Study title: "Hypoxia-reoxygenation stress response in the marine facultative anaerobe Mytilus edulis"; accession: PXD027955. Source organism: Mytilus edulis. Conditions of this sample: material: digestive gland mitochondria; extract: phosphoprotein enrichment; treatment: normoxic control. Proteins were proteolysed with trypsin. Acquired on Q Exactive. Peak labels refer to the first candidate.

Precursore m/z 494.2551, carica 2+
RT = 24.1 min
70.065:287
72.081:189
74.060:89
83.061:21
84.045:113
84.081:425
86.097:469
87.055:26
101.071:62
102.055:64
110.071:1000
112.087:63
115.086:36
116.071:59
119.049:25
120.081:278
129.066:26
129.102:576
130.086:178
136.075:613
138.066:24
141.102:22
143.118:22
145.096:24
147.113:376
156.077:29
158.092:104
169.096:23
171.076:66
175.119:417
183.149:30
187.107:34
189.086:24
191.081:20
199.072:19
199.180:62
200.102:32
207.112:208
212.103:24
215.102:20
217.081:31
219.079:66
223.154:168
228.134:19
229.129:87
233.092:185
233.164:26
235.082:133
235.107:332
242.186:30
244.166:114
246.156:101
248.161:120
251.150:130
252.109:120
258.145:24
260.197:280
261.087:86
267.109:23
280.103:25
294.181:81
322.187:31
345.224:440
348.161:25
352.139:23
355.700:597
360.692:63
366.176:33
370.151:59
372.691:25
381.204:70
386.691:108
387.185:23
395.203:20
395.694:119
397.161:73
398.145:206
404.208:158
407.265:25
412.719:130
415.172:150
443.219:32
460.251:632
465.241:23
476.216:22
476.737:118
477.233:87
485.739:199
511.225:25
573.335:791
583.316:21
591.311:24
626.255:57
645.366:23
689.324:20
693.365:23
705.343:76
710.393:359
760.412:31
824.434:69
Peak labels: 110.071 H immonium, 573.335 y5, 460.251 y4, 136.075 Y immonium, 355.700 y6++, 86.097 L/I immonium, 345.224 y3, 175.119 y1, 710.393 y6, 398.145 b3-NH3, 485.739 precursor-NH3++, 72.081 V immonium, 223.154 int. HL-CO, 404.208 y7-NH3++, 415.172 b3, 251.150 int. HL, 412.719 y7++, 252.109 int. NH, 158.092 y1-NH3, 246.156 y2, 229.129 y2-NH3, 261.087 b2-NH3, 397.161 b3-H2O, 824.434 y7, 112.087 R-NH3 immonium, 626.255 b5-NH3, 187.107 int. DV-CO, 366.176 int. HLD, 443.219 y4-NH3, 87.055 N immonium, 511.225 b4-NH3, 693.365 y6-NH3, 215.102 int. DV
ID: YNHLDVAR - 99%
PTMs: none
Calculated mass: 986.4934 Da
Precursor error: +2.3 ppm
Share of listed intensity explained: 57%
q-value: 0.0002
Protein match: TRPA1 (MEDL_34026, A0A8S3SII9)
Location: 179-186
Taxon: Mytilus edulis
Order not shown by the fragments: none